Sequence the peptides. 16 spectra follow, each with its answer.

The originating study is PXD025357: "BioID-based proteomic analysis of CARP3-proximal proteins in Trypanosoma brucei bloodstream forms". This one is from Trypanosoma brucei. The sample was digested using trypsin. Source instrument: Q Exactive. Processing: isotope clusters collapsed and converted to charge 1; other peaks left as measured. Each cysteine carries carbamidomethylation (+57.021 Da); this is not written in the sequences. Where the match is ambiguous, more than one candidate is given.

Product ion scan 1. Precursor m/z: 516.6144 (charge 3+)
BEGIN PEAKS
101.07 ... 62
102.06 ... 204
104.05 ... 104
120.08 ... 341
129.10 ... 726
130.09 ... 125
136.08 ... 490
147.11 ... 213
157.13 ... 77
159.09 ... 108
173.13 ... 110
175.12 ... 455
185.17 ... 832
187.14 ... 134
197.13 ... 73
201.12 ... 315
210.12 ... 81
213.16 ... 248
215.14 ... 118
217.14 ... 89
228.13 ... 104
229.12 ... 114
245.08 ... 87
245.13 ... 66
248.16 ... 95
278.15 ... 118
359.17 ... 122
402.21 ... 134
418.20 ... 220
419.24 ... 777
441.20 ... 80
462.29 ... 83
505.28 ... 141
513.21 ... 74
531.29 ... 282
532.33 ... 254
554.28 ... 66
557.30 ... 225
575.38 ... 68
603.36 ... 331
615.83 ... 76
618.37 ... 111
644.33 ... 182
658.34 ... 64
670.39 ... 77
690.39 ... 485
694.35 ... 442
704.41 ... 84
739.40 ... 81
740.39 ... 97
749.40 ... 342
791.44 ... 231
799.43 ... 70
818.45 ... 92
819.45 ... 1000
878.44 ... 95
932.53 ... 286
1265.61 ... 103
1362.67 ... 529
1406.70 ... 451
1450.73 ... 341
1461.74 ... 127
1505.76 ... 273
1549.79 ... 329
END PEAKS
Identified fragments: 102.06 Imm-E; 104.05 Imm-M; 129.10 y1-H2O; 130.09 y1-NH3; 147.11 y1; 278.15 y2; 505.28 y4; 557.30 b6; 618.37 y5; 670.39 b7; 749.40 y6; 799.43 b8; 878.44 y7
Match: LKGSGNLEMINIMK
Confidence: 90%
Modified residues: none; Formula: C66H118N18O20S2; Precursor error: +0.2 ppm; From protein: CCT-beta (Tb11.42.0003, Q386W9)

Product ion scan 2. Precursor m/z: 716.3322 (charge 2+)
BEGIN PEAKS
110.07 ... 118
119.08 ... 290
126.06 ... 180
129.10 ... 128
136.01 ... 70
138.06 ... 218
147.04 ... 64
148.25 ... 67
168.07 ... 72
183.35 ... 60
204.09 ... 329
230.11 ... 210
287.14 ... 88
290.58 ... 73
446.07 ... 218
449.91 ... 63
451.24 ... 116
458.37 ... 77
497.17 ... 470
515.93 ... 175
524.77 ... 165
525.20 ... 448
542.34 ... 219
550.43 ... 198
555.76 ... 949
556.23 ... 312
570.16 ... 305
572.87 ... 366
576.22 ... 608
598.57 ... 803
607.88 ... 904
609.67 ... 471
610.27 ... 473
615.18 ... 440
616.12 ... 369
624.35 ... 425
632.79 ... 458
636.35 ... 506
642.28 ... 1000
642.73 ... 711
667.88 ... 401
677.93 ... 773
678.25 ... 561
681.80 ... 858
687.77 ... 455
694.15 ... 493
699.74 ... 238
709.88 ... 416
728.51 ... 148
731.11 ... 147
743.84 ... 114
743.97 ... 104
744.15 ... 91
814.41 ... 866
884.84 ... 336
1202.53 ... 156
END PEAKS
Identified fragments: 129.10 y1-H2O; 230.11 b2; 287.14 b3; 814.41 y7; 1202.53 y11
Match: TQGAMEPADQQQK
Confidence: 90%
Modified residues: none; Formula: C57H94N18O23S; Precursor error: +2.7 ppm; From protein: Enkurin domain-containing protein (TB927.1.990, Q4GZB9)

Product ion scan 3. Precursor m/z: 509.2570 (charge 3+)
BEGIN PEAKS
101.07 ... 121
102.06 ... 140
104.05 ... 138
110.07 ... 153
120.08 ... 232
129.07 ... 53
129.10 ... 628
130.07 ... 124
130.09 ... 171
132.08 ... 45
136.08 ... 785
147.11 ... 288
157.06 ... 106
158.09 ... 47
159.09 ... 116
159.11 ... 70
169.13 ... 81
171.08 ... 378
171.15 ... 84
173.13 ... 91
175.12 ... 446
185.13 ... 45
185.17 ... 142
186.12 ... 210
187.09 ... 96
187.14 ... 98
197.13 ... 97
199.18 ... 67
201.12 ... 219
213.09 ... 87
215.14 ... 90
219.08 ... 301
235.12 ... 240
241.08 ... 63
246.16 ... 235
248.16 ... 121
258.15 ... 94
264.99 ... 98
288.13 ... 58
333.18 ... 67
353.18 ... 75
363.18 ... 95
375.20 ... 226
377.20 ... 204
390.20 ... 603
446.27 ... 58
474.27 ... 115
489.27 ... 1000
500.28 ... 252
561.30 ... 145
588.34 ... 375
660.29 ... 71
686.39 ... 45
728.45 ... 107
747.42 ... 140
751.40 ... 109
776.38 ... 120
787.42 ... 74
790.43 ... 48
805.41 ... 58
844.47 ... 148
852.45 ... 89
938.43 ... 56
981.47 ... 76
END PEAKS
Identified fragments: 102.06 Imm-E; 104.05 Imm-M; 129.10 y1-H2O; 130.09 y1-NH3; 136.08 Imm-Y; 147.11 y1; 187.09 y4-NH3^2+; 219.08 a2; 258.15 y2-H2O; 333.18 y3; 390.20 y4; 489.27 y5; 588.34 y6; 751.40 y7; 852.45 y8; 938.43 b8; 981.47 y9
Match: DMGKIETYVVGGEK
Confidence: 99%
Modified residues: none; Formula: C66H108N16O23S; Precursor error: -0.1 ppm

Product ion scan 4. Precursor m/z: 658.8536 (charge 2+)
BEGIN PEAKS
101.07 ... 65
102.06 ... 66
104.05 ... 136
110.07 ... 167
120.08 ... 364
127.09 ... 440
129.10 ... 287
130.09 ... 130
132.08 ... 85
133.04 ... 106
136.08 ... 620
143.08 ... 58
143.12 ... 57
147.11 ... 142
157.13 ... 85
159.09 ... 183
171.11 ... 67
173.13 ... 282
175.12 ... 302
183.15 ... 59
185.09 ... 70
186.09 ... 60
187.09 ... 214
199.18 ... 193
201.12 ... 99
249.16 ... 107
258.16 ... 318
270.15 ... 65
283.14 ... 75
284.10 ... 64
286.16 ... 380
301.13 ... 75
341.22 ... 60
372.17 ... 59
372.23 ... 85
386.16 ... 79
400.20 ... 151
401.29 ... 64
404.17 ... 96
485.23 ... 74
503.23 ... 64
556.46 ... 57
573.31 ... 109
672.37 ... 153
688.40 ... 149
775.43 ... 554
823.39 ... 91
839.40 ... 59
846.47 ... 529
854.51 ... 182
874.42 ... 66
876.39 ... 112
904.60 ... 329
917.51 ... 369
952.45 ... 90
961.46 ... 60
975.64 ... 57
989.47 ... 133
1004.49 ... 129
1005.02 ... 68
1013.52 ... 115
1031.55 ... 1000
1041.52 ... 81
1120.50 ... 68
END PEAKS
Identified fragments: 102.06 Imm-E; 159.09 Imm-W; 175.12 y1; 258.16 a2; 286.16 b2; 400.20 b3; 401.29 y3; 688.40 y6; 775.43 y7; 846.47 y8; 917.51 y9; 1031.55 y10
Match: VWNAASSAELLR
Confidence: 99%
Modified residues: none; Formula: C58H93N17O18; Precursor error: +3.2 ppm; From protein: Cilia- and flagella-associated protein 52 (Tb11.02.5550, Q384Q0)

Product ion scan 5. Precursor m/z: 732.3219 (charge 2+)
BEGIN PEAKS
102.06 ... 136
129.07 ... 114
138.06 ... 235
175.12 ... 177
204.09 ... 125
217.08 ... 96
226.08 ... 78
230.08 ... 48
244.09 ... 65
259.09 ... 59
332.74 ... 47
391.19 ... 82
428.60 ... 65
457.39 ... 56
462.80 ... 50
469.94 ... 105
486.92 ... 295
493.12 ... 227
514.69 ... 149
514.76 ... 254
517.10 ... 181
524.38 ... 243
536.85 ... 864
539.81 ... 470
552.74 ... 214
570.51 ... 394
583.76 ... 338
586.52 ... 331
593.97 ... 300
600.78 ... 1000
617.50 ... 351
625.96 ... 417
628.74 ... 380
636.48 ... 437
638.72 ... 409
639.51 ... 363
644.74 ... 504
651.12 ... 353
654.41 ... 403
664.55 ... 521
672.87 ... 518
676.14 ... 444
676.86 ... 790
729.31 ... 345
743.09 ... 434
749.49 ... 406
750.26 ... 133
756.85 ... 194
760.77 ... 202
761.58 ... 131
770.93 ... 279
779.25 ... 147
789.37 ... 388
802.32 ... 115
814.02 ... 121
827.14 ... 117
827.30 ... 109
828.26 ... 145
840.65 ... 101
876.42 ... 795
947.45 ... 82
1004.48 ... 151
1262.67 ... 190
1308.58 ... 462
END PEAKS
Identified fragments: 102.06 Imm-E; 175.12 y1; 217.08 b2; 391.19 y3; 876.42 y8; 1004.48 y9
Match: TDNEQSGNNLSER
Confidence: 90%
Modified residues: none; Formula: C55H90N20O27; Precursor error: +0.6 ppm; From protein: Arginine N-methyltransferase, putative (Tb10.70.3860, Q38BP3)

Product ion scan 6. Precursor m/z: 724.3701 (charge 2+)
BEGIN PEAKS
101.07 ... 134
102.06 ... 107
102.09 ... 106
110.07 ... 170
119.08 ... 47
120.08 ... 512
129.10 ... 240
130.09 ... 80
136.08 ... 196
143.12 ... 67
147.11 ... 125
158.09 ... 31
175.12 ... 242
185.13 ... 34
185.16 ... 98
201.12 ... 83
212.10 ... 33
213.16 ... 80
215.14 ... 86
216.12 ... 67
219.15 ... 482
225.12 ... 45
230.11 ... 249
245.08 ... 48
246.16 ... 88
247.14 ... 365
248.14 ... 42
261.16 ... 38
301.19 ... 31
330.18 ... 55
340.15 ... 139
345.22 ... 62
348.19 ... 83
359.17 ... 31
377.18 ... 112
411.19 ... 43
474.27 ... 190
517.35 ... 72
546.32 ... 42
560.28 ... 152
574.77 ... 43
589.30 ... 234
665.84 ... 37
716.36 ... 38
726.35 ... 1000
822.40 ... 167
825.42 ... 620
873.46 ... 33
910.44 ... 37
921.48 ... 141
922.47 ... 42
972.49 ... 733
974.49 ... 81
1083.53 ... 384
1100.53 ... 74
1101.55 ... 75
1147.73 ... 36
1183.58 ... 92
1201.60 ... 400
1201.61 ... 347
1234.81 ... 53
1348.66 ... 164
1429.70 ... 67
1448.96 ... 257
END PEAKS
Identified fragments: 101.07 Imm-Q; 102.06 Imm-E; 110.07 Imm-H; 120.08 Imm-F; 158.09 y1-NH3; 175.12 y1; 212.10 internal TQ-H2O; 219.15 a2; 230.11 internal TQ; 245.08 internal DE; 246.16 y2; 247.14 b2; 330.18 b3-H2O; 345.22 y3; 348.19 b3; 359.17 internal FTQ-H2O; 377.18 internal FTQ; 474.27 y4; 589.30 y5; 665.84 y11-H2O^2+; 726.35 y6; 825.42 y7; 972.49 y8; 1083.53 y9-NH3; 1183.58 y10-H2O; 1201.60 y10; 1348.66 y11
Match: VFTQFVHDEVAR
Confidence: 99%
Modified residues: none; Formula: C66H98N18O19; Precursor error: +0.1 ppm; From protein: Aminopeptidase (Tb11.02.1070, Q386F5)

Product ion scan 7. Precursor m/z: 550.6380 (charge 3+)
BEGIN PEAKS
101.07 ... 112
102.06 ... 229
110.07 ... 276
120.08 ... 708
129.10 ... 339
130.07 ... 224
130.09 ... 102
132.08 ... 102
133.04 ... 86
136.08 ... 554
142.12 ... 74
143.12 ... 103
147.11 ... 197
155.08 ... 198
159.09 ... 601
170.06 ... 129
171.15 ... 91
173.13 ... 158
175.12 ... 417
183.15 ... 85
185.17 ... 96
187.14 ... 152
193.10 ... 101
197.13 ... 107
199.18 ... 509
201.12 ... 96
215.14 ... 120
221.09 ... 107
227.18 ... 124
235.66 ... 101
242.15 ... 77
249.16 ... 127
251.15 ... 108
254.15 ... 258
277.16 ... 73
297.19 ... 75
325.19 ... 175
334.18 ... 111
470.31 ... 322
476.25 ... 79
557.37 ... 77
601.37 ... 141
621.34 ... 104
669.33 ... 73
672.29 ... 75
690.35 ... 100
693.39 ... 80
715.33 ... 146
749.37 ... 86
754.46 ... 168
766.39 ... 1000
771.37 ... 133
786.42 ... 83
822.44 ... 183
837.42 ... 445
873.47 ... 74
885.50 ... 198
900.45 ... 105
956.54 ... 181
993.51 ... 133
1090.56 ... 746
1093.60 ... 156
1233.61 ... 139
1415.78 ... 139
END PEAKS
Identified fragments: 102.06 Imm-E; 110.07 Imm-H; 136.08 Imm-Y; 175.12 y1; 199.18 a2; 227.18 b2; 254.15 internal PGV; 325.19 internal PGVA; 334.18 internal IGY; 669.33 y5; 766.39 y6; 837.42 y7; 993.51 y9; 1090.56 y10
Match: LIGYLPGVAPEEVHR
Confidence: 99%
Modified residues: none; Formula: C76H120N20O21; Precursor error: -0.9 ppm; From protein: START domain-containing protein (Tb04.5D20.390, Q57UU2)

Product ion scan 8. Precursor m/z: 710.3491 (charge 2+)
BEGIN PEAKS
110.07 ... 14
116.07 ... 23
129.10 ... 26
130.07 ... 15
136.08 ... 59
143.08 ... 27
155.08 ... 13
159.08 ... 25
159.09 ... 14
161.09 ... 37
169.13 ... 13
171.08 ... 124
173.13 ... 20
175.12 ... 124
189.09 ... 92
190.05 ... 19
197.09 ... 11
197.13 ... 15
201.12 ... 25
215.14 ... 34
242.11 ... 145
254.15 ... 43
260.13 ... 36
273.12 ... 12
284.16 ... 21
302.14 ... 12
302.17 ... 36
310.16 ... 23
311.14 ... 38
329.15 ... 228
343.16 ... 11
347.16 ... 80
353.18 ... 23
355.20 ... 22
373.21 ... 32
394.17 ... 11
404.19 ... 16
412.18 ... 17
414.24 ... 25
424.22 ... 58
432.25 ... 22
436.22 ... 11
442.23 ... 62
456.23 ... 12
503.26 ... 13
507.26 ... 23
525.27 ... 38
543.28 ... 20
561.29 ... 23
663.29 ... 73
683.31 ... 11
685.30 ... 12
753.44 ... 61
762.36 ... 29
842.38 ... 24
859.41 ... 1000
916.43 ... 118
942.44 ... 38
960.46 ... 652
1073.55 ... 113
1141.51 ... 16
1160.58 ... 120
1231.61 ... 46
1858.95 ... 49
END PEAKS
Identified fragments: 159.08 internal AS; 161.09 a2; 169.13 internal PV-CO; 171.08 b2-H2O; 173.13 internal SI-CO; 175.12 y1; 189.09 b2; 197.13 internal PV; 201.12 internal SI; 215.14 internal IT; 242.11 b3-H2O; 260.13 b3; 273.12 y2-NH3; 284.16 internal SIT-H2O; 302.17 internal SIT; 329.15 b4-H2O; 347.16 b4; 373.21 internal TASI; 404.19 y3; 442.23 b5-H2O; 503.26 y4; 543.28 b6-H2O; 561.29 b6; 663.29 y5; 685.30 internal PVCVND; 762.36 y6; 842.38 y7-NH3; 859.41 y7; 942.44 y8-H2O; 960.46 y8; 1073.55 y9; 1160.58 y10; 1231.61 y11
Match: STASITPVCVNDR
Confidence: 99%
Modified residues: only the fixed ones; Formula: C57H98N18O22S; Precursor error: +0.9 ppm; From protein: Diacylglycerol kinase (Tb08.5H5.570, Q57UI6)

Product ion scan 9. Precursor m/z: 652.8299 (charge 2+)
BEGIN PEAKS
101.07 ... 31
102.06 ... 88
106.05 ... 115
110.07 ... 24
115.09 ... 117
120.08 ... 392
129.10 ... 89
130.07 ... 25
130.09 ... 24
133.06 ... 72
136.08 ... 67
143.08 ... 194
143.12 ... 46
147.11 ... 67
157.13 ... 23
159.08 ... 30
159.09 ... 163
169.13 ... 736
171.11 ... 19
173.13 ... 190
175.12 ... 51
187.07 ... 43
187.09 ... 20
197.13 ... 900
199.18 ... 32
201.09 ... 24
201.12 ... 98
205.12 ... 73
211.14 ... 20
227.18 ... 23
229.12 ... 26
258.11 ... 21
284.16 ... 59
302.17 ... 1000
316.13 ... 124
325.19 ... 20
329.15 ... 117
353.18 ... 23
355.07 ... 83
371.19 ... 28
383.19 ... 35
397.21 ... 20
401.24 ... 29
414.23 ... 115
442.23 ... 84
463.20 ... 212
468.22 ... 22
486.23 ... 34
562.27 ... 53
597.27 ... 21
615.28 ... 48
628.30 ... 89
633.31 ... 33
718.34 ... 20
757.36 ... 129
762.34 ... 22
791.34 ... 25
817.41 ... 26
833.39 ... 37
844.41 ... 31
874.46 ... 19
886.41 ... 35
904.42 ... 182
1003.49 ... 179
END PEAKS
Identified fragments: 102.06 Imm-E; 106.05 y1; 115.09 a2; 120.08 Imm-F; 143.08 b2; 143.12 internal GI-CO; 159.08 internal EG-CO; 159.09 Imm-W; 169.13 internal VP-CO; 171.11 internal GI; 187.07 internal EG; 197.13 internal VP; 201.09 internal AE; 205.12 y2; 258.11 internal AEG; 284.16 y3-H2O; 302.17 y3; 329.15 b4; 371.19 internal AEGI; 401.24 y4; 414.23 a5; 442.23 b5; 463.20 internal WEF; 486.23 internal EGIW; 562.27 internal WEFV; 628.30 b6; 757.36 b7; 886.41 b8-H2O; 904.42 b8; 1003.49 b9
Match: AAEGIWEFVPVS
Confidence: 99%
Modified residues: none; Formula: C62H89N13O18; Precursor error: +0.3 ppm; From protein: Trichohyalin, putative (Tb11.01.3320, Q383D0)

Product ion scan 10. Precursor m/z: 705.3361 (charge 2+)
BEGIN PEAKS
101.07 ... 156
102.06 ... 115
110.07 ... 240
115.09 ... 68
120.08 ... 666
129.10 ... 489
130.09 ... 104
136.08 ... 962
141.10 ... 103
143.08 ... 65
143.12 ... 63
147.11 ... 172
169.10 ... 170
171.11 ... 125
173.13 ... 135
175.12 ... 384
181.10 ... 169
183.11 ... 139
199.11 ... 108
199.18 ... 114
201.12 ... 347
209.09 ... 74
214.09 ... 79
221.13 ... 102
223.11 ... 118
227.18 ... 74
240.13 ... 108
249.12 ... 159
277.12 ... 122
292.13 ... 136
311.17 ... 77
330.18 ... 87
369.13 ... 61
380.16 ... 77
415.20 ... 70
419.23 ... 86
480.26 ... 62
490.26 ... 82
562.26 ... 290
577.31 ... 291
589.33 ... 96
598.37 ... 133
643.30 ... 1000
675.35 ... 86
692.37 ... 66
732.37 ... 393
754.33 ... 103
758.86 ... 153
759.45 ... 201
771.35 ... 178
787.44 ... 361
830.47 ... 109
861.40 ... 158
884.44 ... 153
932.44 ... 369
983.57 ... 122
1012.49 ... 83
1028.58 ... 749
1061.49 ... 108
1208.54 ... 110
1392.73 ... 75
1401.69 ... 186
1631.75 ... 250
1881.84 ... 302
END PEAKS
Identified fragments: 101.07 Imm-Q; 120.08 Imm-F; 136.08 Imm-Y; 175.12 y1; 380.16 b3-H2O; 643.30 y6; 754.33 y7-NH3; 771.35 y7; 884.44 y8; 1012.49 y9
Match: FSYQLQPGPCGR
Confidence: 90%
Modified residues: only the fixed ones; Formula: C62H92N18O18S; Precursor error: +1.3 ppm; From protein: DNA mismatch repair protein, putative (Tb10.26.1030, Q389N7)
Likely co-fragmented peptide: VTFEAEGLGGGTDR (2+, m/z 704.84): 201.12 b2; 562.26 y6; 675.35 y7; 732.37 y8; 861.40 y9; 932.44 y10; 1061.49 y11

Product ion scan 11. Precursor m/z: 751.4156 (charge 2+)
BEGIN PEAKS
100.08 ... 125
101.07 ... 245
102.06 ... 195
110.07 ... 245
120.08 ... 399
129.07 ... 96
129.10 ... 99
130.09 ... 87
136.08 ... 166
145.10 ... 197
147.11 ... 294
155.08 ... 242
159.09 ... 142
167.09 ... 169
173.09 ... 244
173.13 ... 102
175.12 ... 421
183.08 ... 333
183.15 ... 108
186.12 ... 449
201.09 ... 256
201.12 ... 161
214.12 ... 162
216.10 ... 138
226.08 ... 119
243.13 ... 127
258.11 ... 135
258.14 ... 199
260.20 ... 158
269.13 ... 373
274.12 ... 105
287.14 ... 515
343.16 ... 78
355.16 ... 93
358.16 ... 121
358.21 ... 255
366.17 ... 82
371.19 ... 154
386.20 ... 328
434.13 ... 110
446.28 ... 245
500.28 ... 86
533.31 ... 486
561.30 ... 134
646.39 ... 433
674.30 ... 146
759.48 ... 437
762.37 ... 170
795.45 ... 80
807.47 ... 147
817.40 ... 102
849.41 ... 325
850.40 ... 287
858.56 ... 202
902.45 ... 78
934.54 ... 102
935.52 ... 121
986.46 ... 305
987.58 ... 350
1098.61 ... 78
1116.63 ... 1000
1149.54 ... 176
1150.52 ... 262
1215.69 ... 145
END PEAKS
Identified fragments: 102.06 Imm-E; 129.10 y1-H2O; 130.09 y1-NH3; 145.10 a2; 147.11 y1; 155.08 b2-H2O; 159.09 Imm-W; 173.09 b2; 173.13 internal LS-CO; 186.12 internal NV-CO; 201.12 internal LS; 214.12 internal NV; 216.10 internal TN; 260.20 y2; 269.13 b3-H2O; 274.12 internal SW; 287.14 b3; 343.16 internal NVE; 358.16 internal VEE; 358.21 a4; 386.20 b4; 446.28 y3; 500.28 internal LLSW; 533.31 y4; 646.39 y5; 759.48 y6; 987.58 y8; 1098.61 y9-H2O; 1116.63 y9; 1215.69 y10
Match: ATNVEEVLLSWIK
Confidence: 99%
Modified residues: none; Formula: C69H112N16O21; Precursor error: -1.4 ppm; From protein: Uncharacterized protein (Tb08.6H23.50, Q57U65)

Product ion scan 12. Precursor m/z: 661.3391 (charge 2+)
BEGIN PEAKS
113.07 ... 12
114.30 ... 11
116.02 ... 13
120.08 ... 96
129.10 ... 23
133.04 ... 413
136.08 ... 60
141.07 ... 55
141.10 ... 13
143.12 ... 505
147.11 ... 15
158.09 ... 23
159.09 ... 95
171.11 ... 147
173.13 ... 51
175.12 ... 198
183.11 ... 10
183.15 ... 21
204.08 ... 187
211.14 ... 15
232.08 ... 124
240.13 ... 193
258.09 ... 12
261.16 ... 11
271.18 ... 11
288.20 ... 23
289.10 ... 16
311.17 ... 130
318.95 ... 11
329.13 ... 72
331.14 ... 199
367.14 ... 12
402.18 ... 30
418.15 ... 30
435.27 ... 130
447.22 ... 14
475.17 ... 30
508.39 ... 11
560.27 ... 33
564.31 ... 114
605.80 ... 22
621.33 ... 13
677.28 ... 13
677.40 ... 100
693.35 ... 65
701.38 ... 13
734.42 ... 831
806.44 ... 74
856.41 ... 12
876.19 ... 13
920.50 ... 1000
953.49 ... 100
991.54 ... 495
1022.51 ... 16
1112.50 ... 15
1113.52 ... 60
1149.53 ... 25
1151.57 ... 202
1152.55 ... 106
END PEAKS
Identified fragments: 120.08 Imm-F; 133.04 Imm-C(cam); 143.12 a2; 158.09 y1-NH3; 159.09 Imm-W; 171.11 b2; 175.12 y1; 204.08 internal CA-CO; 232.08 internal CA; 261.16 internal FL; 271.18 y2-NH3; 288.20 y2; 331.14 b3; 402.18 b4; 418.15 internal CAW; 435.27 y3; 475.17 internal CAWG; 564.31 y4; 677.40 y5; 734.42 y6; 920.50 y7; 991.54 y8; 1151.57 y9
Match: GICAWGLEFLR
Confidence: 99%
Modified residues: only the fixed ones; Formula: C61H92N16O15S; Precursor error: -0.9 ppm; From protein: Amidinotransferase (Tb04.2L9.440, Q581V1)

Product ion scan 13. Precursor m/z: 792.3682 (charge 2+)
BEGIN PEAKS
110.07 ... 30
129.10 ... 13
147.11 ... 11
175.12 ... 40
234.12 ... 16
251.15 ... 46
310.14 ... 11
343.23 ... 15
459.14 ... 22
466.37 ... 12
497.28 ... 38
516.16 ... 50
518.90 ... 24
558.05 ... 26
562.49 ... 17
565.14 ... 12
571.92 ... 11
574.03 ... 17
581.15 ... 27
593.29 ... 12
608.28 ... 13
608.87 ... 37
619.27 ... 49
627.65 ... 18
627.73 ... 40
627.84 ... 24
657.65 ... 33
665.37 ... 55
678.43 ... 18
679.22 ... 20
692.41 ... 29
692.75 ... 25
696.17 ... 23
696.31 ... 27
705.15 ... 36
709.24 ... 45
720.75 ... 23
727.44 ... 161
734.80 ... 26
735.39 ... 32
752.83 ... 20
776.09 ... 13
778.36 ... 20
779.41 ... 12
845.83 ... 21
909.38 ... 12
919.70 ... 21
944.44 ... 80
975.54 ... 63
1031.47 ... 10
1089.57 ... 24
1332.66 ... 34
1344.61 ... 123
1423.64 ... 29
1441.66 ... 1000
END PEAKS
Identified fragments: 175.12 y1; 310.14 internal PPD; 944.44 y9; 1031.47 y10; 1344.61 y13; 1423.64 y14-H2O; 1441.66 y14
Match: AAPPDTSPQEATGGER
Confidence: 90%
Modified residues: none; Formula: C64H102N20O27; Precursor error: -0.3 ppm; From protein: RNA binding protein, putative (Tb10.61.1630, Q388B1)

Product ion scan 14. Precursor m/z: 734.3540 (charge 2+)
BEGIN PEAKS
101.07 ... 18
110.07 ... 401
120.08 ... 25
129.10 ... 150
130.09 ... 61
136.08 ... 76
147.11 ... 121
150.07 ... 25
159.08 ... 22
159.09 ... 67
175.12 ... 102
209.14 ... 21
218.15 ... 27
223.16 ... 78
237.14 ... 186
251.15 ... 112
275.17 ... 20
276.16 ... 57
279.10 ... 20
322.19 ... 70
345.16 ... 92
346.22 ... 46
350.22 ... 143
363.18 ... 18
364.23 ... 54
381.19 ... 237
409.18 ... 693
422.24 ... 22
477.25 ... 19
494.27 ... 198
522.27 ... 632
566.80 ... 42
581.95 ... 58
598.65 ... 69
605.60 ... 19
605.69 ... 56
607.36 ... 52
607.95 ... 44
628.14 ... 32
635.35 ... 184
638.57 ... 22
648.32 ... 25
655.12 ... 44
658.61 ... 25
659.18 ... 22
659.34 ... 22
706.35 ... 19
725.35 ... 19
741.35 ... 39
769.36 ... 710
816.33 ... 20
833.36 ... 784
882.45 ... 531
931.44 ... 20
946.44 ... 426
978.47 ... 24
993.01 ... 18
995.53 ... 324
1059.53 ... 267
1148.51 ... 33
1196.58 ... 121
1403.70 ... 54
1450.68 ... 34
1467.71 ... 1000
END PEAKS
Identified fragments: 110.07 Imm-H; 175.12 y1; 209.14 internal VH-CO; 223.16 internal HI-CO; 237.14 internal VH; 251.15 internal HI; 350.22 internal VHI; 364.23 internal HII; 381.19 a4; 409.18 b4; 494.27 a5; 522.27 b5; 607.36 a6; 635.35 b6; 648.32 y11^2+; 725.35 parent-H2O^2+; 769.36 y7-CH4SO; 816.33 y7-NH3; 833.36 y7; 882.45 y8-CH4SO; 946.44 y8; 995.53 y9-CH4SO; 1059.53 y9; 1196.58 y10
Match: GDVHIIPNEM[+15.9949]GNR
Confidence: 99%
Modified residues: oxidation on M10; Formula: C60H98N20O21S; Precursor error: -0.1 ppm; From protein: Glucose-regulated protein 78, putative (Tb11.02.5450, Q384Q5)

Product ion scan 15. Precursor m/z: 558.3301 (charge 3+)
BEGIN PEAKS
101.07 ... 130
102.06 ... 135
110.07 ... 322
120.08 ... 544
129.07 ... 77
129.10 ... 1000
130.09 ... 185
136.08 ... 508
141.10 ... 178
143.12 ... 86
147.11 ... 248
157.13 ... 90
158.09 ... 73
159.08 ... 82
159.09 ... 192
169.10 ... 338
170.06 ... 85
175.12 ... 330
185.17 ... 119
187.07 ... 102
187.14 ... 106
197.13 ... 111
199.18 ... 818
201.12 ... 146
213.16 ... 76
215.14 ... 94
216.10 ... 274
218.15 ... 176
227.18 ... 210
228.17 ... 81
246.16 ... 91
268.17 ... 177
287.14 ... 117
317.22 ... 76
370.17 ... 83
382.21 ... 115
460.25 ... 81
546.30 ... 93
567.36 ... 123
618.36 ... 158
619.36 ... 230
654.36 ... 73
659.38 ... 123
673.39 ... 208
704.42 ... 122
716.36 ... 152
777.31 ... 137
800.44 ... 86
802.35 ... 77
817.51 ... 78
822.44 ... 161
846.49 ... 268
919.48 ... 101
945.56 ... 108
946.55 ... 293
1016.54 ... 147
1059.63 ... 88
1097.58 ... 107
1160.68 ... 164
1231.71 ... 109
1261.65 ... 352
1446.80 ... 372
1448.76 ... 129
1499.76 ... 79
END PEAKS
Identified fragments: 102.06 Imm-E; 110.07 Imm-H; 129.10 y1-H2O; 130.09 y1-NH3; 147.11 y1; 199.18 a2; 201.12 y2-NH3; 218.15 y2; 227.18 b2; 287.14 internal TNA; 317.22 y3; 567.36 y5; 673.39 y12^2+; 704.42 y6; 817.51 y7; 946.55 y8; 1059.63 y9; 1160.68 y10; 1231.71 y11; 1446.80 y13
Match: IITNATIELHHLVAK
Confidence: 99%
Modified residues: none; Formula: C76H129N21O21; Precursor error: +0.8 ppm; From protein: Dynein heavy chain, putative (Tb11.02.0760, Q386I6)

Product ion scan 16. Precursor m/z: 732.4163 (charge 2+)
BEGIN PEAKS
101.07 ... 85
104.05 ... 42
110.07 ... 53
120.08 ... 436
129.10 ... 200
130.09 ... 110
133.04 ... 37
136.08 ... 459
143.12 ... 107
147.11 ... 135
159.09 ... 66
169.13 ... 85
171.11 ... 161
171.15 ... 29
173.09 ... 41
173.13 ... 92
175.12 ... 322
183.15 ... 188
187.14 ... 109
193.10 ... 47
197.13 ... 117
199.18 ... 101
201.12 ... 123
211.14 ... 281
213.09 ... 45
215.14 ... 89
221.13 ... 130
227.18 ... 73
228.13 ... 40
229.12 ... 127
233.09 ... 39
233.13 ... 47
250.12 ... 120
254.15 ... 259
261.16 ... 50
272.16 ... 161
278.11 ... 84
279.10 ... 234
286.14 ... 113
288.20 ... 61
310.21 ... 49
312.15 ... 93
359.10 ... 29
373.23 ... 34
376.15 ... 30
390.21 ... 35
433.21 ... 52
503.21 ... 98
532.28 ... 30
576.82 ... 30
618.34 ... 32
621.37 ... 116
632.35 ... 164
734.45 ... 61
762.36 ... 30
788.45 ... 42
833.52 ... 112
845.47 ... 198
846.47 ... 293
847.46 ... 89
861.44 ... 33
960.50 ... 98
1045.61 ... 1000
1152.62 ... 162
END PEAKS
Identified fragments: 120.08 Imm-F; 136.08 Imm-Y; 143.12 a2; 171.11 b2; 173.09 internal AT; 175.12 y1; 213.09 internal PD; 254.15 b3-H2O; 272.16 b3; 288.20 y2; 312.15 internal PDV; 621.37 y5; 734.45 y6; 833.52 y7; 1045.61 y9
Match: VATFPDVLAVYLR
Confidence: 99%
Modified residues: none; Formula: C70H110N16O18; Precursor error: -0.2 ppm; From protein: Ubiquitin carboxyl-terminal hydrolase (Tb03.48K5.520, Q582Q1)